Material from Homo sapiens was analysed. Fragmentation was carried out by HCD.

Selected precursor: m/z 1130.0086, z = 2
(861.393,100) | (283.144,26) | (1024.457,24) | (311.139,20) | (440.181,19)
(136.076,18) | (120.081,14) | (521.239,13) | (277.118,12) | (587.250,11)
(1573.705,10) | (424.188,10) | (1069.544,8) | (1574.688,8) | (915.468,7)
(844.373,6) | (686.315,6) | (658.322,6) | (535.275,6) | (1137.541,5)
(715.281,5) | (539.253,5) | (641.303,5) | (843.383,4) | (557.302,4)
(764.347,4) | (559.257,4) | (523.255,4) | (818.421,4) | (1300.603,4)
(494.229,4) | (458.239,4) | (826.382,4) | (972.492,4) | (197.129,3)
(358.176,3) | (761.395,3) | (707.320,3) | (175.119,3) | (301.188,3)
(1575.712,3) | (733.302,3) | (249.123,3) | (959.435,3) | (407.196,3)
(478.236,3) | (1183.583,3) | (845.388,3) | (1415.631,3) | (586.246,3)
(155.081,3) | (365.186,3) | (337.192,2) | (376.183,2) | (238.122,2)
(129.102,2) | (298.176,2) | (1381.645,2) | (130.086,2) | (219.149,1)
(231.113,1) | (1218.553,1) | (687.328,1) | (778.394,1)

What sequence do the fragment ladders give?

Precursor record: m/z 1130.0086 | charge 2+ | neutral mass 2258.003 Da.

Here is the y series, read from the C-terminus and starting from water plus a proton (19.018):
y 407.196: +388.178 = residues left unassigned
y 521.239: +114.043 = N
y 707.320: +186.081 = W
y 764.347: +57.027 = G
y 861.393: +97.046 = P
y 1024.457: +163.064 = Y
y 1137.541: +113.084 = L/I
y 1300.603: +163.062 = Y
y 1415.631: +115.028 = D
y 1573.705: +158.074 = maybe A + S, or G + T; order not shown
Beyond the last y ion, up to the whole peptide (MH+): 685.30 = residues left unassigned

The b ladder begins at 1.007 (a proton) and is read from the N-terminus:
b2 311.139: +310.132 = maybe F + Y; order not shown
b3 440.181: +129.042 = E
b4 587.250: +147.069 = F
b5 686.315: +99.065 = V

Sequence with mass gaps: (310.132 Da)EFV(158.074 Da)DYLYPGWN(388.178 Da). Any L could be I.

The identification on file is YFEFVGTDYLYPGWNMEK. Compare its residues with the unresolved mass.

- YF: calculated 310.132, observed 310.132
- GT: calculated 158.069, observed 158.074
- MEK: calculated 388.178, observed 388.178
Its calculated mass is 2258.003 Da, and the precursor gives 2258.003.

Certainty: confident, 99%
Fragment annotation:
* 861.393 = y7
* 283.144 = a2
* 1024.457 = y8
* 311.139 = b2
* 440.181 = b3
* 136.076 = immonium Y
* 120.081 = immonium F
* 521.239 = y4
* 277.118 = FE internal
* 587.250 = b4
* 1573.705 = y13
* 424.188 = FEF internal
* 686.315 = b5
* 658.322 = a5
* 1137.541 = y9
* 843.383 = y7-H2O
* 764.347 = y6
* 559.257 = a4
* 523.255 = FEFV internal
* 1300.603 = y10
* 826.382 = b7-H2O
* 707.320 = y5
* 249.123 = FE-CO internal
* 407.196 = y3
* 1415.631 = y11
* 586.246 = PGWNM internal
* 155.081 = PG internal
* 129.102 = y1-H2O
* 130.086 = y1-NH3